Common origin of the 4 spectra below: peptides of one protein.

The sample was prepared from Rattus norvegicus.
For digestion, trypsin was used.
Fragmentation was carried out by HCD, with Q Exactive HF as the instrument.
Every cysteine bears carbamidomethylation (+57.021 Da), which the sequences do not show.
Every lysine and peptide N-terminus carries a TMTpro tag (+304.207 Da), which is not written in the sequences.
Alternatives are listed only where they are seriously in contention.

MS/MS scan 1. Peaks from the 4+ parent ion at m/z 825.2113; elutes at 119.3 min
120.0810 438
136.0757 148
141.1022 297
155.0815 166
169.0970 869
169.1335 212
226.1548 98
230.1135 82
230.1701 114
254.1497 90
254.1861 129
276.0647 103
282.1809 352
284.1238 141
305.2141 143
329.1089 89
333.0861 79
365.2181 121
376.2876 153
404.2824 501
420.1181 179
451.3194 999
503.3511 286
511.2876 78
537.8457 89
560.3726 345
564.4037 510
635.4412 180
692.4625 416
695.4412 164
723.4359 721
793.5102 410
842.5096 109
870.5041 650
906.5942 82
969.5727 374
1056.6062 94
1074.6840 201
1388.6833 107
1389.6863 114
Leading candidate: VVGYFVSGCDPAIMGIGPVPAITGALK (near certain, 99%)
Peaks accounted for:
120.0810  F immonium
136.0757  Y immonium
141.1022  internal PA-CO
155.0815  internal GP
169.0970  internal PA
230.1135  internal TGA
254.1497  internal GPV
276.0647  internal CD
282.1809  internal PAI
284.1238  internal DPA
305.2141  cleaved tag
333.0861  internal GCD
365.2181  internal PVPA
376.2876  a1
404.2824  b1
420.1181  internal SGCD
451.3194  y1
503.3511  b2
511.2876  internal PAITGA
537.8457  y8++
560.3726  b3
564.4037  y2
635.4412  y3
692.4625  y4
695.4412  a4
723.4359  b4
793.5102  y5
842.5096  a5
870.5041  b5
906.5942  y6
969.5727  b6
1056.6062  b7
1074.6840  y8
1388.6833  b10
1389.6863  b10 isotope

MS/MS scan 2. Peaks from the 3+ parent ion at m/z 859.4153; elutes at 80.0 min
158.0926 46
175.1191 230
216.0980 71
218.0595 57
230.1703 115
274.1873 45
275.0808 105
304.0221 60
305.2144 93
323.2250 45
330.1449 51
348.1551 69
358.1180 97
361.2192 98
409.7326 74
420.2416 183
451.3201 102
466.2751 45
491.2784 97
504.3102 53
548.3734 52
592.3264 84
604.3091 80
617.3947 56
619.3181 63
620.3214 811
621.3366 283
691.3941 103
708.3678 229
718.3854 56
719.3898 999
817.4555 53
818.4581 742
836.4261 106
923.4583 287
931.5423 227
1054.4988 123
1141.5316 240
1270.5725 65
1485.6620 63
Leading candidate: DAEVVLCGGTESMSQSPYSVR (near certain, 99%)
Peaks accounted for:
158.0926  y1-NH3
175.1191  y1
216.0980  internal SQ
218.0595  internal CG
274.1873  y2
275.0808  internal CGG
305.2144  cleaved tag
330.1449  internal SPY-H2O
348.1551  internal SPY
361.2192  y3
420.2416  b1
491.2784  b2
592.3264  a3
604.3091  y5-NH3
620.3214  b3
621.3366  y5
691.3941  a4
708.3678  y6
719.3898  b4
818.4581  b5
836.4261  y7
923.4583  y8
931.5423  b6
1054.4988  y9
1141.5316  y10
1270.5725  y11
1485.6620  y14

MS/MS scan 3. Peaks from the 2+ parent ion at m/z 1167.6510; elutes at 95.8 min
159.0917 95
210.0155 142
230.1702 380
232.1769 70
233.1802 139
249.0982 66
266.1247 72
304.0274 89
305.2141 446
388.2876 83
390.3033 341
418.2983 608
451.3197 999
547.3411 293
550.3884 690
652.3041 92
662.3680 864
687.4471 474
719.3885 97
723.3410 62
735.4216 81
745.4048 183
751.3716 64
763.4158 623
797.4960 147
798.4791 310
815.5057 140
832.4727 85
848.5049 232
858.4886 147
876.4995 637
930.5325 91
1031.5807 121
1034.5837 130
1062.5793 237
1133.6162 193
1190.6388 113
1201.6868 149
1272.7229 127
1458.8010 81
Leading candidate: LEDTLWAGLTDQHVK (near certain, 99%)
Peaks accounted for:
159.0917  W immonium
266.1247  internal QH
305.2141  cleaved tag
390.3033  a1
418.2983  b1
451.3197  y1
547.3411  b2
550.3884  y2
662.3680  b3
687.4471  y3
735.4216  a4
745.4048  b4-H2O
763.4158  b4
797.4960  y4-H2O
798.4791  y4-NH3
815.5057  y4
848.5049  a5
858.4886  b5-H2O
876.4995  b5
930.5325  y5
1031.5807  y6
1034.5837  a6
1062.5793  b6
1133.6162  b7
1190.6388  b8
1201.6868  y8
1272.7229  y9
1458.8010  y10

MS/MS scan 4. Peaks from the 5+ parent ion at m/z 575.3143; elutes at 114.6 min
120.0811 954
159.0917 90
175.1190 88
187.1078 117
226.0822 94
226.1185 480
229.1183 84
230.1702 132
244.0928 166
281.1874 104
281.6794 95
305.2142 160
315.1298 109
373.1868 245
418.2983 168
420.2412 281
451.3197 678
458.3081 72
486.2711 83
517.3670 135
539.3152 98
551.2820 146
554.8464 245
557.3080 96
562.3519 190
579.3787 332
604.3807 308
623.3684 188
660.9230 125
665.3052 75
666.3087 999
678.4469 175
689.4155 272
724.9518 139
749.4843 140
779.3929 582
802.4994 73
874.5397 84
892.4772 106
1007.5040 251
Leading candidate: DMDLIDVNEAFAPQFLAVQK (near certain, 99%)
Peaks accounted for:
120.0811  F immonium
226.0822  internal NE-H2O
226.1185  internal PQ
229.1183  internal DL
244.0928  internal NE
281.6794  y2-NH3++
305.2142  cleaved tag
315.1298  internal NEA
373.1868  internal PQF
420.2412  b1
451.3197  y1
486.2711  internal PQFL
551.2820  b2
557.3080  internal PQFLA
562.3519  y2-NH3
579.3787  y2
666.3087  b3
678.4469  y3
749.4843  y4
779.3929  b4
892.4772  b5
1007.5040  b6

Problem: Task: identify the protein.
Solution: 3-ketoacyl-CoA thiolase, mitochondrial (Acaa2, P13437).

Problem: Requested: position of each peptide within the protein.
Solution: DAEVVLCGGTESMSQSPYSVR (110-130), LEDTLWAGLTDQHVK (144-158), VVGYFVSGCDPAIMGIGPVPAITGALK (279-305), DMDLIDVNEAFAPQFLAVQK (313-332).

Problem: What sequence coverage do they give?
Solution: 83 of 397 residues; coverage 21%.